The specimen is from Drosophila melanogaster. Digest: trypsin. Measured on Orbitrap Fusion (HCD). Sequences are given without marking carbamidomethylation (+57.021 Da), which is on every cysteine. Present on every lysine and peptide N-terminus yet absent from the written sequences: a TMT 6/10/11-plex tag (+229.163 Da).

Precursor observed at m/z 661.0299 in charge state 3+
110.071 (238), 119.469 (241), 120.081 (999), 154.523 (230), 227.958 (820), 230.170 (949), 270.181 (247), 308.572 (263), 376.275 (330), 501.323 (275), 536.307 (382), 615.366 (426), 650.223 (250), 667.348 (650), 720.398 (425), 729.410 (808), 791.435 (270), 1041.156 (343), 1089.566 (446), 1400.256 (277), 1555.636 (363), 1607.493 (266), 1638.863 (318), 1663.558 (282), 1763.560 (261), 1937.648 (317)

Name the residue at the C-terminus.
That is lysine (K).

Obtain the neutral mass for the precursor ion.
Multiplying (m/z − 1.00728) by 3 gives a neutral mass of 1980.068 Da.

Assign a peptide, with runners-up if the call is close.
ASLNNLMDILMCK [near certain]

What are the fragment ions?
376.275 y1+; 536.307 y2+; 667.348 y3+; 501.323 b3+; 615.366 b4+; 729.410 b5+; 230.170 whole tag

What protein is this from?
Unconventional myosin IC (Myo61F, Q23979), residues 576 to 588; it is shared, with other genes numbering 1.

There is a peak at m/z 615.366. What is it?
m/z 615.366: b4+, the first 4 residues (ASLN), charge 1+.

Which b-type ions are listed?
b3, b4 and b5.

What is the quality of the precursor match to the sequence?
The calculated m/z comes out at 661.0277, for an error of +3.4 ppm.